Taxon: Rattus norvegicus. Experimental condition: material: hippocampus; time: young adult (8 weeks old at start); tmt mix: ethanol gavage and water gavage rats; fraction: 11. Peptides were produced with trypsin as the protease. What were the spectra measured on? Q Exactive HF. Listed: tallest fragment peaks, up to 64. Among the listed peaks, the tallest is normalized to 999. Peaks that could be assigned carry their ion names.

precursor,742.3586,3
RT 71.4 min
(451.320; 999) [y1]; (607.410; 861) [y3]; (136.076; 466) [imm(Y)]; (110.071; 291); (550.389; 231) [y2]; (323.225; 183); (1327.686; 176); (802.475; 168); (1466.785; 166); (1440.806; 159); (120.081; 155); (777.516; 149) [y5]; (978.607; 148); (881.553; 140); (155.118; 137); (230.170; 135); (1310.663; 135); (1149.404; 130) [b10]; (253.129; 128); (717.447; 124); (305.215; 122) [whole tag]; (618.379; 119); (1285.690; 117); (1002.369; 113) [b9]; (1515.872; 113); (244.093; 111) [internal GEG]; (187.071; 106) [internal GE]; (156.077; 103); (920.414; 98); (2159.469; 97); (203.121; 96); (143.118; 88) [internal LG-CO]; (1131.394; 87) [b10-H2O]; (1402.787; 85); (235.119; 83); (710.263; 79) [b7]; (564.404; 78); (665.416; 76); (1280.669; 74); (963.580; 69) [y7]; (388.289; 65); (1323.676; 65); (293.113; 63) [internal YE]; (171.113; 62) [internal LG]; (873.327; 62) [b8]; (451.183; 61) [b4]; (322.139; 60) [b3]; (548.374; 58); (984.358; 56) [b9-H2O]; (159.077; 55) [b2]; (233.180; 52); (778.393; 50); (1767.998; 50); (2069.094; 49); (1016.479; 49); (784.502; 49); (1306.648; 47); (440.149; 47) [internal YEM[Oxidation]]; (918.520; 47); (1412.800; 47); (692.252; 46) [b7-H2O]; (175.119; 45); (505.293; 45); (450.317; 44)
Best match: TGYESGDYEM[Oxidation]LGEGLGVK[TMTpro]
Match probability: 99%
Competing matches: -
Modified residues: oxidation on M10 and a TMTpro tag on K18; Molecular formula: C90[13C]7H150N20[15N]2O35S; Calculated monoisotopic mass: 2224.0530 Da; Precursor mass error: +0.4 ppm; Intensity explained: 50%; Backbone bonds with an ion: 12 of 17; Organism: Rattus norvegicus; Observed mass: 2224.054 Da; Residues the ladder does not order: T1-G2, S5-D7, G12-E13, G14-L15